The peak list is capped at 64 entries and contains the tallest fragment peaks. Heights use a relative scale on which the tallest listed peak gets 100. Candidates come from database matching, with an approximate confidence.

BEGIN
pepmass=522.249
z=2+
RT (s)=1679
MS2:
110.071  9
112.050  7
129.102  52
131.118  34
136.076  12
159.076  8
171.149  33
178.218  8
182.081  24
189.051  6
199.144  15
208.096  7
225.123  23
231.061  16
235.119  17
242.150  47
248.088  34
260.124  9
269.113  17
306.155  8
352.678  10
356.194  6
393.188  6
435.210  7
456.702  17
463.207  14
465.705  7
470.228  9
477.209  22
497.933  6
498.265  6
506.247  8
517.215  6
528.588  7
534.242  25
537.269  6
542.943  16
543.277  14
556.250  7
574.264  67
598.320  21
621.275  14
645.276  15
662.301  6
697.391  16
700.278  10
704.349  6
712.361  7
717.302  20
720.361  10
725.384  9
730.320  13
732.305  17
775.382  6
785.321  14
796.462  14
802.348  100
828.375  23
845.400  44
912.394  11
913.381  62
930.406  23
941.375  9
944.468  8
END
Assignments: 110.071 (Imm-H), 136.076 (Imm-Y), 159.076 (int AS), 182.081 (y1+), 225.123 (b2-NH3+), 235.119 (int PH), 242.150 (b2+), 269.113 (y2+), 306.155 (int PHA), 352.678 (b6++), 356.194 (b3+), 393.188 (int PHAS), 456.702 (y8-H2O++), 463.207 (int NNPH), 465.705 (y8++), 470.228 (b4+), 477.209 (y4+), 556.250 (y5-H2O+), 574.264 (y5+), 704.349 (b6+), 775.382 (b7+), 785.321 (y7-NH3+), 802.348 (y7+), 845.400 (b8-NH3+), 912.394 (y8-H2O+), 913.381 (y8-NH3+), 930.406 (y8+)
Interpretation: IQNNPHASY
ID confidence: near certain
Modifications: none
Formula: C45H66N14O15
Matched intensity: 53%
Bond coverage: 8 of 8
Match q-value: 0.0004
Protein: Hepatoma-derived growth factor-related protein 2 (HDGFL2, Q7Z4V5)
Protein positions: 84-92
Species: Homo sapiens
Observed mass: 1042.483 Da
Residues whose order the peaks leave open: none

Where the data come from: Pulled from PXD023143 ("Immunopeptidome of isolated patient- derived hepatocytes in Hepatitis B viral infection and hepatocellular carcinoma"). Sample source (organism): Homo sapiens. Recorded for this sample: extract: HLA-I bound peptides (immunoprecipitation). The peptides were not produced by a protease digestion step. MS/MS on Orbitrap Fusion Lumos, fragmentation by HCD.